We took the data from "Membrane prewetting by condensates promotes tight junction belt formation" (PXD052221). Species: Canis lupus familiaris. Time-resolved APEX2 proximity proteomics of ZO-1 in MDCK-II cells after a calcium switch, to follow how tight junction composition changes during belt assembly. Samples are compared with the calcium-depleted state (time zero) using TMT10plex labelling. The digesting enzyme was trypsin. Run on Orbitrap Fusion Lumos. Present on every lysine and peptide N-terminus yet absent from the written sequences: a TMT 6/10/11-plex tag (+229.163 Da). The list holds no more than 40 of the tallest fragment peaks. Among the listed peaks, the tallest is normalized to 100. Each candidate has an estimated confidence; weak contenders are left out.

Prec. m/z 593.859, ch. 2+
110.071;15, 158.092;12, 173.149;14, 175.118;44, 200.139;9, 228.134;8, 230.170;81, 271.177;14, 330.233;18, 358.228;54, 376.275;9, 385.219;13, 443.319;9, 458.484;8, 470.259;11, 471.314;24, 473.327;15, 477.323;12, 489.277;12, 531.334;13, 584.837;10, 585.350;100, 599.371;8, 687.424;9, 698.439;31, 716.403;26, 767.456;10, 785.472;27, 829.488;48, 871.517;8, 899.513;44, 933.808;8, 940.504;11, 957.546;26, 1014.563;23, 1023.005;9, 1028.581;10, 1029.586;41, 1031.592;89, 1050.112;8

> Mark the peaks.
175.118 -> y1+ +R | 489.277 -> y4+ +SNI | 716.403 -> y6+ +NL | 829.488 -> y7+ +I | 358.228 -> b1+ +Q | 471.314 -> b2+ +I | 585.350 -> b3+ +N | 698.439 -> b4+ +L | 785.472 -> b5+ +S | 899.513 -> b6+ +N | 158.092 -> y1-NH3+ | 271.177 -> y2-NH3+ | 385.219 -> y3-NH3+ | 767.456 -> b5-H2O+ | 330.233 -> a1+ | 443.319 -> a2+ | 871.517 -> a6+ | 200.139 -> IN-CO internal | 228.134 -> IN internal | 230.170 -> cleaved tag

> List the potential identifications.
- QINLSNIR (0.99)

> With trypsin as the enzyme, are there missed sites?
Zero missed sites.

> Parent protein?
Staphylococcal nuclease domain-containing protein (A0A8C0S0J6), residues 48 to 55; number of other genes with the same peptide: 4.

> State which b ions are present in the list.
b1, b2, b3, b4, b5 and b6.